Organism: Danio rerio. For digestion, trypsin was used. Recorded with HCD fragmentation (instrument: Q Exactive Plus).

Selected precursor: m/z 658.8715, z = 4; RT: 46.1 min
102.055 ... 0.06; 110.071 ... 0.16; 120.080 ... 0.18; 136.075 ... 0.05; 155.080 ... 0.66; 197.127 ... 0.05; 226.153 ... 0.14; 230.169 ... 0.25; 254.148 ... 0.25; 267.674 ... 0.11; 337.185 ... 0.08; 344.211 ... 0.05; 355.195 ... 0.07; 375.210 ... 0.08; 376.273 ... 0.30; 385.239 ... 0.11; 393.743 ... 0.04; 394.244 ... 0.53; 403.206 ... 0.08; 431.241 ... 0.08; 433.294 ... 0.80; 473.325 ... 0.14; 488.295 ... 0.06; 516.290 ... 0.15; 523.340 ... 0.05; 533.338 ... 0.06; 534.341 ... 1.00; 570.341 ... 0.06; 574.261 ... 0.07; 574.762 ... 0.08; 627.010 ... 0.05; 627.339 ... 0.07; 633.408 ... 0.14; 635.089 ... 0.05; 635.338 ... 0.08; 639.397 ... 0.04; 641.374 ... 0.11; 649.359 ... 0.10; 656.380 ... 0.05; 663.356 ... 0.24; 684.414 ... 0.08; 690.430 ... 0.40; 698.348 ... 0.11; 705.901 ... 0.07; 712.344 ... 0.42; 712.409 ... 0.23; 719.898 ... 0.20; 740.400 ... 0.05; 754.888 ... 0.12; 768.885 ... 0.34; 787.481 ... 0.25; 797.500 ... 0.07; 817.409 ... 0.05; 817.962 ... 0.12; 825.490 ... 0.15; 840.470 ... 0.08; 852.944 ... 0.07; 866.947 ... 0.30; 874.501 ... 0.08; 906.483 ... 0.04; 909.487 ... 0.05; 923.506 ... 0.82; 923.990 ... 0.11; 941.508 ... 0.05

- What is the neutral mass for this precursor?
  Neutral mass = 4 × (m/z − 1.00728) = 2631.457 Da.

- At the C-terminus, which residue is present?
  It is lysine (K).

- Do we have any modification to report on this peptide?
  Affirmative: a TMT 6/10/11-plex tag on the N-terminus, phosphorylation on T7 and a TMT 6/10/11-plex tag on K21.

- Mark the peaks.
  y1 = 376.273 | y2 = 433.294 | y3 = 534.341 | y3²⁺ = 267.674 | y4 = 633.408 | y5 = 690.430 | y6 = 787.481 | y6²⁺ = 394.244 | b1 = 344.211 | b2 = 431.241 | b4 = 641.374 | b5 = 712.409 | b6 = 840.470 | b11²⁺ = 712.344 | b12²⁺ = 768.885 | b13²⁺ = 817.409 | b14²⁺ = 866.947 | y6-H2O²⁺ = 385.239 | b11-H3PO4²⁺ = 663.356 | b12-H3PO4²⁺ = 719.898 | b14-H3PO4²⁺ = 817.962 | b15-H3PO4²⁺ = 874.501 | a5 = 684.414 | internal PG = 155.080 | internal PV = 197.127 | internal PGV = 254.148 | internal PGVT = 355.195 | internal PPAH = 403.206 | internal PPAHL = 516.290 | imm H = 110.071 | intact tag = 230.169

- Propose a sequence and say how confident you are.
  1. [+229.1629]-NSPIAQT[+79.9663]PPAHLPVIPGVTGK[+229.1629]: very high

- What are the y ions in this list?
  y1, y2, y3, y4, y5 and y6.

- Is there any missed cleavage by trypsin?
  Count: 0.